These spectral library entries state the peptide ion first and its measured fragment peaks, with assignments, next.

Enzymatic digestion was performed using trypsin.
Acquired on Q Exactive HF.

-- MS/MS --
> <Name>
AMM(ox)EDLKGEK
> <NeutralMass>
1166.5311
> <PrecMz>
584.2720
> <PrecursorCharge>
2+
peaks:
(120.0809, 43)
(127.0866, 100)
(129.1023, 98) y1-H2O
(130.0862, 20) y1-NH3
(136.0760, 19)
(147.1129, 23) y1
(173.1285, 31)
(175.0898, 59) a2
(175.1175, 22)
(187.0903, 7)
(191.1180, 31)
(198.0589, 15)
(201.1235, 8)
(203.0844, 20) b2
(219.1133, 12)
(242.1861, 7)
(246.1561, 10)
(258.1449, 8) y2-H2O
(277.0851, 10)
(315.1658, 8) y3-H2O
(328.1139, 14)
(333.1764, 36) y3
(352.1985, 8)
(392.1120, 18) int(M(ox)ED)
(420.2216, 18)
(461.2713, 14) y4
(471.1786, 33)
(503.2946, 9)
(574.3570, 24) y5
(590.3235, 13)
(618.3227, 10)
(689.3843, 19) y6
(704.3660, 10)
(755.3604, 7)
(801.3946, 11) y7-NH3
(818.4179, 44) y7
(819.4101, 20)
(901.4601, 47) y8-CH4SO
(947.4399, 11) y8-H2O
(965.4532, 20) y8
Reliability: almost certain